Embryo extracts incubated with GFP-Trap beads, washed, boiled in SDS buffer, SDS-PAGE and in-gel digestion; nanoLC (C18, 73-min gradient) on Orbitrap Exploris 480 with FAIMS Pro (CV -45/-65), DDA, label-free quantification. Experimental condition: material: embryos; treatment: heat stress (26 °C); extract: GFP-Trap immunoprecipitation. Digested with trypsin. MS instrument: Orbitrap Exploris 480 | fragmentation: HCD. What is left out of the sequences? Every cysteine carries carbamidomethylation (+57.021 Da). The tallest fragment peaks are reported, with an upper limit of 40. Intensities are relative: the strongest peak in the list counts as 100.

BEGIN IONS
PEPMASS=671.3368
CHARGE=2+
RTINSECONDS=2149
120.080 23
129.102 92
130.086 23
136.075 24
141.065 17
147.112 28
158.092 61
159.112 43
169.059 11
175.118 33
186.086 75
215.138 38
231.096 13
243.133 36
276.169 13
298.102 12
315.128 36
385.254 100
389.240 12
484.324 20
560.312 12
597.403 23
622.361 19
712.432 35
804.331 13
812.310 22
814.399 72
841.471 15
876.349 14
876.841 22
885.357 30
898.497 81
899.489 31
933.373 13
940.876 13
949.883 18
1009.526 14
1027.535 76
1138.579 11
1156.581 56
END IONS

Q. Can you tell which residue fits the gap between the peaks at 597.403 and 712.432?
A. The peaks are 115.029 apart, matching aspartate (D) with residue mass 115.027.

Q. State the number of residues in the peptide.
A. A total of 12 residues.

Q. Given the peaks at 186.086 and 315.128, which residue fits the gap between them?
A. That is a gap of 129.042, so it matches glutamate (E) (residue mass 129.043).

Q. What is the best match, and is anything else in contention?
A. NAEEGEDLVPIR (prob. 99%)

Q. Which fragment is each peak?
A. a2 at 158.09 | b2-NH3 at 169.06 | y1 at 175.12 | b2 at 186.09 | b3-NH3 at 298.10 | b3 at 315.13 | y3 at 385.25 | y4 at 484.32 | y5 at 597.40 | y6 at 712.43 | y7 at 841.47 | y8 at 898.50 | y9-H2O at 1009.53 | y9 at 1027.54 | y10-H2O at 1138.58 | y10 at 1156.58

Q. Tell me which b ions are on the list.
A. b2 and b3.